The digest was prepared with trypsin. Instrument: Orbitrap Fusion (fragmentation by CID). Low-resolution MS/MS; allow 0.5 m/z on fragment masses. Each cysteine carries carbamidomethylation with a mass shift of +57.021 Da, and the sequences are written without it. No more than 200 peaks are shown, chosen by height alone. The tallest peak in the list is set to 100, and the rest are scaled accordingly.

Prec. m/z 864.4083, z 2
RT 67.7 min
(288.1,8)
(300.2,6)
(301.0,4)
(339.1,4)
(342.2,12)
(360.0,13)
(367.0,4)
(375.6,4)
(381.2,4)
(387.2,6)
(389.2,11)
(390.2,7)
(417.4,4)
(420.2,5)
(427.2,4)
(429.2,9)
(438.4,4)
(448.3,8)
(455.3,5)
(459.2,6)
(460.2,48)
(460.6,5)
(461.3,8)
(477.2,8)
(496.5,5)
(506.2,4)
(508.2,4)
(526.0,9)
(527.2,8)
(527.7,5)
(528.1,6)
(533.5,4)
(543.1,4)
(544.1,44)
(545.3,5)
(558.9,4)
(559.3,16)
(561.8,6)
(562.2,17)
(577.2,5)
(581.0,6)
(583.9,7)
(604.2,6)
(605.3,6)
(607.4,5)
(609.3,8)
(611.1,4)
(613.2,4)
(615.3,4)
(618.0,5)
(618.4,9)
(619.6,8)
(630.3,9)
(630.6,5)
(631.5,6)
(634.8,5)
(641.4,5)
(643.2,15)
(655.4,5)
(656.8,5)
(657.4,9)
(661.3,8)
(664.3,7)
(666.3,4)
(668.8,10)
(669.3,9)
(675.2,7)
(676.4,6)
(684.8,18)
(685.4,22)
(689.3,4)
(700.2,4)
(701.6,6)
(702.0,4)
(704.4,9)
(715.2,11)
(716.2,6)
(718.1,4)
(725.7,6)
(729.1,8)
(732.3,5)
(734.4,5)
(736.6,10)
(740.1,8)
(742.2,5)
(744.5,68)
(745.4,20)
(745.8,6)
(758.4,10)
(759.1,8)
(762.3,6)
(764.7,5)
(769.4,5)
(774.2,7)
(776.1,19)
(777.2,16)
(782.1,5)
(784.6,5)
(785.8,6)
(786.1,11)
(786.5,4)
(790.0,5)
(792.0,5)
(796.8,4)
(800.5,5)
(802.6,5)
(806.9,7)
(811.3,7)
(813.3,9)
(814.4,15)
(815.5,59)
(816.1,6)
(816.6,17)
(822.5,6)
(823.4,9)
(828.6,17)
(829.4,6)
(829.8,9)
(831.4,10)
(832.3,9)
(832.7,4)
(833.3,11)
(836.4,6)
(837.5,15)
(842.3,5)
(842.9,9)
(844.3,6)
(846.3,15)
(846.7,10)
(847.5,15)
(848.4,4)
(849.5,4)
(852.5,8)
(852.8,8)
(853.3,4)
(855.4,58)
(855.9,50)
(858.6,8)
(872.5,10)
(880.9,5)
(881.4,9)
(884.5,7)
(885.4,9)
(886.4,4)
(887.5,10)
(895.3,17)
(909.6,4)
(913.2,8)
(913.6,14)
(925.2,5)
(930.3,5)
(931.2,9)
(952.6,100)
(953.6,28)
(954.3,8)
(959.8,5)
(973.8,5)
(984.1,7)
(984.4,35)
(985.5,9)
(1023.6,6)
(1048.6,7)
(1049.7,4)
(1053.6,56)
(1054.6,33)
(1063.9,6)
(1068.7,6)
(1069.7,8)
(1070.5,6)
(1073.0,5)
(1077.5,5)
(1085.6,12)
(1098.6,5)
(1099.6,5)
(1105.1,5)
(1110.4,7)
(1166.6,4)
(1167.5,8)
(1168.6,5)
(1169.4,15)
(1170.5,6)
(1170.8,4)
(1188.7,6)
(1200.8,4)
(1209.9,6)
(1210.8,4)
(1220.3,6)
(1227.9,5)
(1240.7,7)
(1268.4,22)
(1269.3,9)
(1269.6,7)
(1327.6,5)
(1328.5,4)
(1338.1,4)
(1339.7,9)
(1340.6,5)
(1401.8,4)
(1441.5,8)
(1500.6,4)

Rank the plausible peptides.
{"[+27.9949]-ESDSDLTHANAVATIR": "90%"}

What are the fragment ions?
288.1 = y2 | 389.2 = y3 | 460.2 = y4 | 559.3 = y5 | 630.3 = y6 | 744.5 = y7 | 815.5 = y8 | 952.6 = y9 | 1053.6 = y10 | 1166.6 = y11 | 684.8 = y13^2+ | 786.1 = y15^2+ | 360.0 = b3 | 562.2 = b5 | 675.2 = b6 | 776.1 = b7 | 913.2 = b8 | 984.4 = b9 | 1169.4 = b11 | 1268.4 = b12 | 1339.7 = b13 | 342.2 = b3-18 | 429.2 = b4-18 | 544.1 = b5-18 | 758.4 = b7-18 | 895.3 = b8-18 | 855.4 = parent-18^2+ | 545.3 = b5-18 isotope | 745.4 = y7 isotope | 953.6 = y9 isotope | 985.5 = b9 isotope | 1054.6 = y10 isotope | 1170.5 = b11 isotope | 1269.3 = b12 isotope | 1340.6 = b13 isotope